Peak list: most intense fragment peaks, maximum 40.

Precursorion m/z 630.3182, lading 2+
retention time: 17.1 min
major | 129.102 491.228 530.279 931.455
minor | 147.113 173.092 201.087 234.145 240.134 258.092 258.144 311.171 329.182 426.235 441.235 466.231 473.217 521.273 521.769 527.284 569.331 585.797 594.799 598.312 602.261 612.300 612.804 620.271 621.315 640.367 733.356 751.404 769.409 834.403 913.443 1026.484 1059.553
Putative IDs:
1) AEKPTLEPC(+57.02)SK - 99%
Modifications: carbamidomethylation on C9
Calculated mass: 1258.6227 Da
Explained intensity: 98%
What each peak is:
  147.113 y_1
  234.145 y_2
  491.228 y_4
  620.271 y_5
  733.356 y_6
  834.403 y_7
  931.455 y_8
  466.231 y_8^2
  1059.553 y_9
  530.279 y_9^2
  594.799 y_10^2
  201.087 b_2
  329.182 b_3
  426.235 b_4
  527.284 b_5
  640.367 b_6
  769.409 b_7
  1026.484 b_9
  129.102 y_1-H2O
  473.217 y_4-H2O
  602.261 y_5-H2O
  913.443 y_8-H2O
  521.273 y_9-H2O^2
  521.769 y_9-NH3^2
  585.797 y_10-H2O^2
  311.171 b_3-H2O
  751.404 b_7-H2O
  173.092 a_2
  621.315 p-H2O^2
  240.134 int(EK-H2O)
  258.092 int(PC(+57.02))
  258.144 int(EK)
  441.235 int(PTLE)

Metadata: Recorded for this sample: run type: standard. The experiment used HCD for fragmentation. These are synthetic peptides, not a digest.